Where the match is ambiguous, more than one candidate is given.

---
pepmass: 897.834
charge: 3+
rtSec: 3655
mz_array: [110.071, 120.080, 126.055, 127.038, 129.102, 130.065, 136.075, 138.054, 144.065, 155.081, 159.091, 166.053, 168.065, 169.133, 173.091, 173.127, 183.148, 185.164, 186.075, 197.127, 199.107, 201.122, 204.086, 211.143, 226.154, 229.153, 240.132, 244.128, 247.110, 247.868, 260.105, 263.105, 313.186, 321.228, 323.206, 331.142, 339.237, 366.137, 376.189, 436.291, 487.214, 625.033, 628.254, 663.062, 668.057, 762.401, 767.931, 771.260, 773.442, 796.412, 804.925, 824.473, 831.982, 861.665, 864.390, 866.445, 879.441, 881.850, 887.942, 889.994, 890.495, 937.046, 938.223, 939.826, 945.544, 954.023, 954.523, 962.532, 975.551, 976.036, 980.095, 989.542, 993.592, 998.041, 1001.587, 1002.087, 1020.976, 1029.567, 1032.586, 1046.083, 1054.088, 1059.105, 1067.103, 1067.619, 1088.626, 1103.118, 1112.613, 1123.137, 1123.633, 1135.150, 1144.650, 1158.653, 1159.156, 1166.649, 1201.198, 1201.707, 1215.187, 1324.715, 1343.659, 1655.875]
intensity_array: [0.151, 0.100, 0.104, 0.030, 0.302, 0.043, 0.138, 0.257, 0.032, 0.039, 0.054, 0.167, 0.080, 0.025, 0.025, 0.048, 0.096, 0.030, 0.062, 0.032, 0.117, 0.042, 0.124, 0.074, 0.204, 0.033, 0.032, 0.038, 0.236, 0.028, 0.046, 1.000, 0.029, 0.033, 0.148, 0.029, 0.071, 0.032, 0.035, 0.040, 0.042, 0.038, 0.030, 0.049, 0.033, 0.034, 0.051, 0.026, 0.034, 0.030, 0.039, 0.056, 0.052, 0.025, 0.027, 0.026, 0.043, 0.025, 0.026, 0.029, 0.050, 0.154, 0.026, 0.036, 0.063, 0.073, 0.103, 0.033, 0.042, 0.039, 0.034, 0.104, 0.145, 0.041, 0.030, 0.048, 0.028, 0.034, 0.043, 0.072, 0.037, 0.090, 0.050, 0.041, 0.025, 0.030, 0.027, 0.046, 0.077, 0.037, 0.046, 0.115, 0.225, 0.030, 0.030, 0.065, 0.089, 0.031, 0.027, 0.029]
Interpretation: LPKPPKPVSKMRMATPLLMQALPM[Oxidation]
Chance of being right: 0.90
Chemical formula: C121H211N31O29S4
Theoretical neutral mass: 2690.4872 Da
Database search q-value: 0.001
Neutral mass: 2690.480 Da
Peak annotations: 166.053 [y1], 263.105 [y2], 376.189 [y3], 211.143 [b2], 339.237 [b3], 436.291 [b4], 831.982 [b15++], 937.046 [b17++], 993.592 [b18++], 1059.105 [b19++], 1123.137 [b20++], 1158.653 [b21++], 1215.187 [b22++], 199.107 [y2-CH4SO], 321.228 [b3-H2O], 183.148 [a2], 313.186 [internal QAL], 323.206 [internal PKP], 331.142 [internal MQA], 1123.633 [b20++ isotope], 1159.156 [b21++ isotope]

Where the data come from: The sample under study is from Homo sapiens. The workflow contained no protease digestion step. Fragmentation by HCD; spectra measured on LTQ Orbitrap.